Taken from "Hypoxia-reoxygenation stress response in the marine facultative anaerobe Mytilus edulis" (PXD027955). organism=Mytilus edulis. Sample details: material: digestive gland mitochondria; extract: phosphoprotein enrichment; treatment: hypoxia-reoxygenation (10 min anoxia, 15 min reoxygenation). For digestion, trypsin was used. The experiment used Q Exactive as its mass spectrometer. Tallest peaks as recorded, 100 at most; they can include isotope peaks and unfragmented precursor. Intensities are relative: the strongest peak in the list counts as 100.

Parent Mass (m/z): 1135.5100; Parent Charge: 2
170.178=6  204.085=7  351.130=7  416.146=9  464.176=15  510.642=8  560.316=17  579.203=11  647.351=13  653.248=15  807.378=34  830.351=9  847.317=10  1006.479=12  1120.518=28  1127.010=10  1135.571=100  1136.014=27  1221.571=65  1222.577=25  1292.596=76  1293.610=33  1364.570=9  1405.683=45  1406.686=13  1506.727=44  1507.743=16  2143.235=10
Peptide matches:
- YGQDDGQTLATNAQC(+57.02)SHYLK: very high, 99%
Monoisotopic mass: 2269.0070 Da; Precursor error: -0.7 ppm; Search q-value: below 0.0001; Precursor neutral mass: 2269.005 Da
Peak labels: 464.176 b4 | 560.316 y4 | 579.203 b5 | 647.351 y5 | 807.378 y6 | 847.317 b8-H2O | 1006.479 y8 | 1120.518 y9 | 1127.010 precursor-NH3++ | 1221.571 y10 | 1222.577 y10 13C | 1292.596 y11 | 1293.610 y11 13C | 1405.683 y12 | 1406.686 y12 13C | 1506.727 y13 | 1507.743 y13 13C